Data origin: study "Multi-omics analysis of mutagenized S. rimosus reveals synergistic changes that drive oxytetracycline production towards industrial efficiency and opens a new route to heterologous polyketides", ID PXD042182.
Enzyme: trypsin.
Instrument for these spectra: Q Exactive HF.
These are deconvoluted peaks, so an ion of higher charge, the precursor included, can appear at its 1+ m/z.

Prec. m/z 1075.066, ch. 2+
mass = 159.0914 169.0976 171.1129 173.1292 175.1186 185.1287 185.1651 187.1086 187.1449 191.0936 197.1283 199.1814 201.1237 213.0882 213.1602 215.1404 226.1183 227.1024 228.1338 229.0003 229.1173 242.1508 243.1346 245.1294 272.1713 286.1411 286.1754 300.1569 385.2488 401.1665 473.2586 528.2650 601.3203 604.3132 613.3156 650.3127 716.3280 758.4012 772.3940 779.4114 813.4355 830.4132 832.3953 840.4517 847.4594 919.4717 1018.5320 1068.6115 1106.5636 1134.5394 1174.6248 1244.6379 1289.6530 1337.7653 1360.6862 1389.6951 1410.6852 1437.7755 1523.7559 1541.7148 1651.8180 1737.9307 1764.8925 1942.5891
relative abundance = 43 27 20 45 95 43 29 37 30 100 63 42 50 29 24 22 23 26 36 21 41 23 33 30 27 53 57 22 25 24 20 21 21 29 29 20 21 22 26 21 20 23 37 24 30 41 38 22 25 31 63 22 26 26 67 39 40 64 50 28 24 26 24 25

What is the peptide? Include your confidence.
{"SVVVLQYADGVVFVAENPSR": "confident, 98%"}

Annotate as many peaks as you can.
y1 = 175.1186, y7 = 772.3940, y8 = 919.4717, y9 = 1018.5320, y11 = 1174.6248, y12 = 1289.6530, y13 = 1360.6862, y14 = 1523.7559, y15 = 1651.8180, y16 = 1764.8925, b2 = 187.1086, b3 = 286.1754, b4 = 385.2488, b2-H2O = 169.0976, int VAE = 300.1569

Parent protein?
Proteasome subunit alpha (prcA, A0ABY3ZA89), residues 29 to 48.

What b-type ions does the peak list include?
b2, b3 and b4.

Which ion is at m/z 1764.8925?
Assignment for m/z 1764.8925: y16, i.e. the last 16 residues (LQYADGVVFVAENPSR), charge 1+.